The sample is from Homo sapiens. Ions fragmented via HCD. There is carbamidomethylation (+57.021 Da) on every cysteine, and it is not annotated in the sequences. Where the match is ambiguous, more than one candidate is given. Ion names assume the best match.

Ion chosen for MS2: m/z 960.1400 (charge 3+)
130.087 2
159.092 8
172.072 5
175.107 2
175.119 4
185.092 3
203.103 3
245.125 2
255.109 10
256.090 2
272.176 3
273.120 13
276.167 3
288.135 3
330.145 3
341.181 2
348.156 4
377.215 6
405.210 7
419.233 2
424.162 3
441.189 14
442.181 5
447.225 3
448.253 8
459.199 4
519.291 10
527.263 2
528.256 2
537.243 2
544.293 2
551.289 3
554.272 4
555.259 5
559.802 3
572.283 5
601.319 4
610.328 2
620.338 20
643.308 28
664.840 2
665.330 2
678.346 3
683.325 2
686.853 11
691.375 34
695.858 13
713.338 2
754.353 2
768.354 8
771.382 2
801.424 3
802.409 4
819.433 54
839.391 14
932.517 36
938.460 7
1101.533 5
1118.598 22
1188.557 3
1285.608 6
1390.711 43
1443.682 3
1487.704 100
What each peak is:
  175.119 y1 +R
  276.167 y2 +T
  377.215 y3 +T
  448.253 y4 +A
  519.291 y5 +A
  620.338 y6 +T
  691.375 y7 +A
  819.433 y8 +Q
  932.517 y9 +L
  1118.598 y10 +W
  559.802 y10++
  610.328 y11++ +T
  172.072 b1 +(carb)-Q
  288.135 b5++
  801.424 y8-H2O
  802.409 y8-NH3
  551.289 y10-NH3++
  601.319 y11-H2O++
  159.092 imm. W
Proposed sequence: (carb)-QSGMKPLTEGMRKN(deam)GTWLQATAATTR
ID confidence: leaning, 75%
Alternative assignments: (carb)-QSGMKPLTEGMRKNGTWLQATAATTR selected as M+1 - doubtful, 15%